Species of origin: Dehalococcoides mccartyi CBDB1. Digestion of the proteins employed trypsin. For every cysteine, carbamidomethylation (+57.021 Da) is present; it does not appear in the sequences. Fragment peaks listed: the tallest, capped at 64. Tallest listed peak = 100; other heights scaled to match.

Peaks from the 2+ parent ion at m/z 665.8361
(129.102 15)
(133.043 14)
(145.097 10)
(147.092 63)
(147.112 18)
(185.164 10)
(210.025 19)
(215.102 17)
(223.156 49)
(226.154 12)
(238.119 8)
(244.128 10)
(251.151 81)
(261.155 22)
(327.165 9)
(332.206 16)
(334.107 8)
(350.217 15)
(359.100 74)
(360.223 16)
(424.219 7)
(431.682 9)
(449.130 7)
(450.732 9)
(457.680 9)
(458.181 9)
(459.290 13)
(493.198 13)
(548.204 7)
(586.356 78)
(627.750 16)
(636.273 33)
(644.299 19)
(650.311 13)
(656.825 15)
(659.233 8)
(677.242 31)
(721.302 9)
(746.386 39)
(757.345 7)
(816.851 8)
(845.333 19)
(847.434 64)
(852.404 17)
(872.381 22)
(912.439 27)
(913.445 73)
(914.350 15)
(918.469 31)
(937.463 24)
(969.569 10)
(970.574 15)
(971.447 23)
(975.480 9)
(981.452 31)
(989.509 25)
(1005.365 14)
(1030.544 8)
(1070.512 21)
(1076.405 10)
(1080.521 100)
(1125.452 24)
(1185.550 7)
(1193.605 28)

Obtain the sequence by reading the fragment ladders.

Neutral mass 1329.658 Da (precursor m/z 665.8361, 2+).

For the y series, read from the C-terminus and start from water plus a proton (19.018):
y1 147.112: +128.094 = K
y2 261.155: +114.043 = N
y3 360.223: +99.068 = V
y4 459.290: +99.067 = V
y? 852.404: +393.114 = a gap, left open
y? 981.452: +129.048 = E
y? 1080.521: +99.069 = V
y? 1193.605: +113.084 = L/I
Spacing between the final y ion and MH+: 137.06 = H

b series from the N-terminal end, starting value H+ (1.007):
b2 251.151: +250.144 = a gap that may be H + L/I (this step gives no order)
b3 350.217: +99.066 = V
b? 757.345: +407.128 = a gap, left open
b? 872.381: +115.036 = D
b? 971.447: +99.066 = V
b? 1070.512: +99.065 = V
End of the b ladder to MH+ - H2O: 242.14 = a gap that may be E + L/I, or K + N (this step gives no order)

Between the cleavages of b 757.345 and y 852.404, by the precursor mass: 278.08 = a gap that may be D + Y, or M + M(+15.99) (this step gives no order)

From these steps alone: HLVE[278.08]DVVNK. Mass does not tell L from I, so L stands for either.

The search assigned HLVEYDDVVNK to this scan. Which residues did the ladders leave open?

Gap 278.08 -> YD (278.090)
Whole peptide: calculated 1329.656 Da, measured 1329.658.

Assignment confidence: 99%
Marked peaks:
y9 1080.521
b2 251.151
a2 223.156
y8 981.452
y10 1193.605
b8 971.447
b7 872.381
y2 261.155
b9 1070.512
y1 147.112
y7 852.404
b3-H2O 332.206
y3 360.223
y1-H2O 129.102
prec-H2O++ 656.825
b3 350.217
y4 459.290
y2-NH3 244.128
b6 757.345
Further peaks fit a co-eluting peptide: VDEGM[Oxidation]EPACAATCPTGAIK (3+), giving b2 215.102, b5 548.204, y6 586.356, b6 677.242, y7 746.386, b8 845.333, y8 847.434, y9 918.469, y10 989.509, b9 1005.365, b10 1076.405